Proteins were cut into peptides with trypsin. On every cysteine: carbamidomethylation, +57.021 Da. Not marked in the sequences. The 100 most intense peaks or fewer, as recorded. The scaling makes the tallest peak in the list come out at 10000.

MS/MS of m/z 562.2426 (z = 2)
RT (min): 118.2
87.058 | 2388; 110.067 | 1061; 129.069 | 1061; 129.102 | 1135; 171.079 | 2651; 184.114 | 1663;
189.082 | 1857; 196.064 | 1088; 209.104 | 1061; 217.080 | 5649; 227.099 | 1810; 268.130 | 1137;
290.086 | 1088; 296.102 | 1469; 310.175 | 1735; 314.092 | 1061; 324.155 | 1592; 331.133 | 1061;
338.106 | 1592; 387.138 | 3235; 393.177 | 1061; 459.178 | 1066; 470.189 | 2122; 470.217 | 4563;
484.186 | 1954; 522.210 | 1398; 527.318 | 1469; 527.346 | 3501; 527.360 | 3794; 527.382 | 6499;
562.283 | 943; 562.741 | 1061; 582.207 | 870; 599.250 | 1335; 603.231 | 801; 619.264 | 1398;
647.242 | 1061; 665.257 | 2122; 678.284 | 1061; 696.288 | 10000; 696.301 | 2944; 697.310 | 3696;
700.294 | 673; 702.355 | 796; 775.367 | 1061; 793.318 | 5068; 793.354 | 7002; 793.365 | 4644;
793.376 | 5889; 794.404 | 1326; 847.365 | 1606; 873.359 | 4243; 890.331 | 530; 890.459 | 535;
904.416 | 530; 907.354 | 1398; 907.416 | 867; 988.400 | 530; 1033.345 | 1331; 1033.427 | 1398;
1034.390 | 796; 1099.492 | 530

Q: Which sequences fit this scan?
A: TDNPPECYK (confidence 0.99)

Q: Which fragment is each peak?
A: Imm-N at 87.06, y1-H2O at 129.10, a2 at 189.08, b2 at 217.08, y2 at 310.18, b3-NH3 at 314.09, int. PPE at 324.16, b3 at 331.13, int. PEC at 387.14, y3 at 470.22, int. PPEC at 484.19, y4-NH3 at 582.21, y4 at 599.25, int. PPECY at 647.24, y5-H2O at 678.28, y5 at 696.30, y6-H2O at 775.37, y6 at 793.35, y7 at 907.42

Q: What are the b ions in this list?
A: b2 and b3.

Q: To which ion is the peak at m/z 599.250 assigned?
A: The peak at m/z 599.250 belongs to y4, i.e. the last 4 residues (ECYK), charge 1+.